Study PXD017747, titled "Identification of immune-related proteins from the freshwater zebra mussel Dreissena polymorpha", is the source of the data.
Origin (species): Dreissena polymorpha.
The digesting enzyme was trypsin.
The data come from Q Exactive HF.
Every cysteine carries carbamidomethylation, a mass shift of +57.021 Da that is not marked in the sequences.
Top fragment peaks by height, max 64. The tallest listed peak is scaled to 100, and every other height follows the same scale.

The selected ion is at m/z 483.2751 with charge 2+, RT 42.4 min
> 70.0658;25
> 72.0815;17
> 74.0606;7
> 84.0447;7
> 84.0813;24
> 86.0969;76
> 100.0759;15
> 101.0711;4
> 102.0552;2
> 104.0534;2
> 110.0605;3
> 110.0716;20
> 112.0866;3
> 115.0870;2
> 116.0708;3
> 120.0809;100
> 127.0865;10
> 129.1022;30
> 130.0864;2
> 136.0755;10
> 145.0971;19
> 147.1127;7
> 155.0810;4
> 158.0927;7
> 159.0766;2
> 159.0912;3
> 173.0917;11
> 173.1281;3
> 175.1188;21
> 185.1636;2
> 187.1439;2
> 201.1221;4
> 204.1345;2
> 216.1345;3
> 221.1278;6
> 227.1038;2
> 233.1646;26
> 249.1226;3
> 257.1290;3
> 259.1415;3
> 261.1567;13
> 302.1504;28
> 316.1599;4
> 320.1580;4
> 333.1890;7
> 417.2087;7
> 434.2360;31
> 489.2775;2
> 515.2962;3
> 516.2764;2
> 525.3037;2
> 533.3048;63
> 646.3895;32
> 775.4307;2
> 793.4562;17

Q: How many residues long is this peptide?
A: 9 residues long.

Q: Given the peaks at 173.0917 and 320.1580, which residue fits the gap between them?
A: The spacing comes out at 147.0663. That corresponds to phenylalanine (F), residue mass 147.0684.

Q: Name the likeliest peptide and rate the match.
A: ATFIVTGTR
Match probability: 0.99

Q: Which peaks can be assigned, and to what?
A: 72.0815 (V immonium), 74.0606 (T immonium), 86.0969 (L/I immonium), 112.0866 (R-NH3 immonium), 120.0809 (F immonium), 145.0971 (a2), 155.0810 (b2-H2O), 158.0927 (y1-NH3), 159.0766 (int(TG)), 173.0917 (b2), 173.1281 (int(VT-CO)), 175.1188 (y1), 201.1221 (int(VT)), 221.1278 (int(TF-CO)), 249.1226 (int(TF)), 259.1415 (y2-NH3), 302.1504 (b3-H2O), 316.1599 (y3-NH3), 320.1580 (b3), 333.1890 (y3), 417.2087 (y4-NH3), 434.2360 (y4), 515.2962 (y5-H2O), 516.2764 (y5-NH3), 533.3048 (y5), 646.3895 (y6), 793.4562 (y7)

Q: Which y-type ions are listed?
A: y1, y3, y4, y5, y6 and y7.

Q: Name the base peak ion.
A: It is F immonium at m/z 120.0809: the immonium ion of phenylalanine.

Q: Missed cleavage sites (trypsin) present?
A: There are none.